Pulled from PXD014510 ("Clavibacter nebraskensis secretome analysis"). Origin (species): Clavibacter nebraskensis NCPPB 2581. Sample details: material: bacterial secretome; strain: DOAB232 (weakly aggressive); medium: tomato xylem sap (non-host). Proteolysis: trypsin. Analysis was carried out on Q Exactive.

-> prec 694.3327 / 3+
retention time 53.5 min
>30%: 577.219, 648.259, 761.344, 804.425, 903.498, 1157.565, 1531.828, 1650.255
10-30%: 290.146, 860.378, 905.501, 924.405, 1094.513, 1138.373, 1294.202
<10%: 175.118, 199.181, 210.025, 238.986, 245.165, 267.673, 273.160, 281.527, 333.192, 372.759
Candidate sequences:
1) LLPATQEFADAYLAGDDDR: fairly confident, 90%
Modifications: none | Molecular formula: C91H137N23O33 | Monoisotopic mass: 2079.9749 Da | Bond coverage: 6 of 18 | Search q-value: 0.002 | Source protein: Conserved secreted lipoprotein (CMN_02144, A0AAI8ZJG6) | Location: 167-185 | Taxon: Clavibacter nebraskensis | Order not fixed by the main ion series: L1-A11, G15-D17
Fragment annotation:
648.259,y6
761.344,y7
577.219,y5
924.405,y8
290.146,y2
199.181,a2
175.118,y1